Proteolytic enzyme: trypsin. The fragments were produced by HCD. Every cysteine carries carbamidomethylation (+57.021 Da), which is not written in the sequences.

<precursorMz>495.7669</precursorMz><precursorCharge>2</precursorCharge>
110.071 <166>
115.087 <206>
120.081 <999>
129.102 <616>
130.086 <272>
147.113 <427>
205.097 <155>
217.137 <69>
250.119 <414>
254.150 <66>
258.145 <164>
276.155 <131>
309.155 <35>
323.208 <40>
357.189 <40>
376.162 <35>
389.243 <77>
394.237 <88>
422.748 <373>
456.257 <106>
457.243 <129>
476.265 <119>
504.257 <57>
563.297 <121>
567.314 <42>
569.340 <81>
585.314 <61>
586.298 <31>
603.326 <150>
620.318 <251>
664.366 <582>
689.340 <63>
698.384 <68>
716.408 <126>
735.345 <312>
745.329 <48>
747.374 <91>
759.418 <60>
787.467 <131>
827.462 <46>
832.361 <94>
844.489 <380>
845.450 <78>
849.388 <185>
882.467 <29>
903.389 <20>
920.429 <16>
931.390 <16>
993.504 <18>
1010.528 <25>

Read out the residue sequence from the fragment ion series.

In neutral form, the 2+ precursor at m/z 495.7669 has a mass of 989.519 Da.

y series, read from the C-terminus, beginning at water plus a proton (19.018):
y1 147.113: +128.095 = K
y2 276.155: +129.042 = E
y3 389.243: +113.088 = L/I
y4 504.257: +115.014 = D
y5 603.326: +99.069 = V
Intact peptide (MH+) less the final y ion: 387.20 = an unresolved gap

These steps get as far as <gap 387.20>VDLEK, leaving the gaps open. L = Leu or Ile.

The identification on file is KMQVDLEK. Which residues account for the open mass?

The gap of 387.20 is KMQ, calculated 387.194.
The whole peptide comes to 989.522 Da, against 989.519 measured.

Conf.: fairly high
Fragment matches:
m/z 129.102: y1-H2O
m/z 130.086: y1-NH3
m/z 147.113: y1
m/z 258.145: y2-H2O
m/z 276.155: y2
m/z 357.189: y6-H2O++
m/z 389.243: y3
m/z 504.257: y4
m/z 585.314: y5-H2O
m/z 586.298: y5-NH3
m/z 603.326: y5